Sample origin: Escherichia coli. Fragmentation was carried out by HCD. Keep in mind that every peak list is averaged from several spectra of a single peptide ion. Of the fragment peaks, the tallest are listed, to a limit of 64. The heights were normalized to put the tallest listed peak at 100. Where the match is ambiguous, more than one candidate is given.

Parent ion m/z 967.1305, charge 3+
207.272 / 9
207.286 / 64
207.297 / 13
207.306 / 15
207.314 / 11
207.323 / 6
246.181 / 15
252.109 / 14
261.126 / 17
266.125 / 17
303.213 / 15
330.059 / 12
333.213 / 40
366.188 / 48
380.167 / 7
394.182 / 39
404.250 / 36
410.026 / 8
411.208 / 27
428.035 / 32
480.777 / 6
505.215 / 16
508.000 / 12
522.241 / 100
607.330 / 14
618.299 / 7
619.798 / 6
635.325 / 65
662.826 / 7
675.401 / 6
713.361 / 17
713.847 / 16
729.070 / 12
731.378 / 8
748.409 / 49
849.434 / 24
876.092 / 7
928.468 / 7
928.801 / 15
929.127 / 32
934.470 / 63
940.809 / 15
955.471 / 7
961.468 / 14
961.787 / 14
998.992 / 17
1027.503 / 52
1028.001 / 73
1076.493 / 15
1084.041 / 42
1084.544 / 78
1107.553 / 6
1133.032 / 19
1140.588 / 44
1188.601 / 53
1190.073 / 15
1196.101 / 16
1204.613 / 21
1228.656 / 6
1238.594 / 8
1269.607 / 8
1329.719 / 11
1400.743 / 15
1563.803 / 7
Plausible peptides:
1. AANHQIIGSSQMYATAQS[Phospho]RETGIASVK - 70%
2. AANHQIIGSSQMYATAQSRET[Phospho]GIASVK - 20%
3. AANHQIIGSSQMYAT[Phospho]AQSRETGIASVK - 10%
Annotation for the leading candidate:
246.181  y2
333.213  y3
404.250  y4
675.401  y7
480.777  y9++
1076.493  y20++
1133.032  y21++
394.182  b4
522.241  b5
635.325  b6
748.409  b7
1107.553  b11
1238.594  b12
619.798  b12++
1228.656  y12-H3PO4
1329.719  y13-H3PO4
1400.743  y14-H3PO4
1563.803  y15-H3PO4
955.471  y18-H3PO4++
998.992  y19-H3PO4++
1027.503  y20-H3PO4++
1084.041  y21-H3PO4++
1140.588  y22-H3PO4++
1204.613  y23-H3PO4++
505.215  b5-NH3
618.299  b6-NH3
731.378  b7-NH3
366.188  a4
607.330  a6
934.470  precursor-H3PO4+++
252.109  internal NH
266.125  internal HQ
380.167  internal NHQ
1028.001  y20-H3PO4++ 13C
1084.544  y21-H3PO4++ 13C